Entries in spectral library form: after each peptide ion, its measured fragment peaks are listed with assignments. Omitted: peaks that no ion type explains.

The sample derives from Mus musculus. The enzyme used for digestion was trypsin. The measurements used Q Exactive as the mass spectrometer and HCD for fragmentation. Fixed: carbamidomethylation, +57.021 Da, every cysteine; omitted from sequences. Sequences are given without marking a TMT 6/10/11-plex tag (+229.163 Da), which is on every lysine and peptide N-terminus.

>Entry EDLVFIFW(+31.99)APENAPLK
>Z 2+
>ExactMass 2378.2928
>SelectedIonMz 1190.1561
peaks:
120.0811 / 7 F immonium; 199.1079 / 2 internal PE-CO; 227.1028 / 3 internal PE; 230.1704 / 39 tag ion; 331.2181 / 9 a1;
341.1457 / 5 internal PEN; 359.2131 / 16 b1; 359.2488 / 2 y1-NH3; 366.1452 / 2 internal FW(+31.99); 376.2758 / 38 y1;
412.1834 / 4 internal APEN; 437.1820 / 2 internal FW(+31.99)A; 456.2303 / 2 b2-H2O; 474.2401 / 100 b2; 479.2289 / 2 internal IFW(+31.99);
489.3605 / 4 y2; 559.3295 / 8 a3; 568.4022 / 1 y3-H2O; 586.4130 / 50 y3; 587.3241 / 50 b3;
657.4499 / 11 y4; 658.3977 / 10 a4; 686.3923 / 44 b4; 771.4924 / 6 y5; 805.4662 / 8 a5;
833.4614 / 34 b5; 918.5519 / 2 a6; 946.5446 / 11 b6; 997.5884 / 13 y7; 1068.6245 / 3 y8;
1093.6111 / 2 b7; 1269.6652 / 2 y9-NH3; 1283.6904 / 1 a8; 1311.6843 / 3 b8; 1382.7153 / 1 b9;
1433.7646 / 2 y10; 1434.7627 / 2 y10 13C; 1546.8387 / 1 y11
Confidence in the match: very likely, 90%

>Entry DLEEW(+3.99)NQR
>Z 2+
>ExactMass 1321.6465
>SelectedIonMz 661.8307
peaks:
101.0715 / 7 Q immonium; 102.0556 / 9 E immonium; 112.0876 / 13 R-NH3 immonium; 157.1087 / 3 y1-H2O; 158.0925 / 23 y1-NH3;
175.1193 / 58 y1; 230.1705 / 100 tag ion; 286.1514 / 10 y2-NH3; 303.1772 / 4 y2; 345.1976 / 57 b1;
400.1939 / 6 y3-NH3; 430.2874 / 14 a2; 458.2815 / 21 b2; 559.3298 / 9 a3; 587.3243 / 42 b3;
590.2689 / 22 y4-NH3; 607.2958 / 16 y4; 688.3707 / 7 a4; 716.3661 / 17 b4; 736.3342 / 8 y5;
906.4424 / 10 b5; 978.4648 / 22 y7
Confidence in the match: very likely, 90%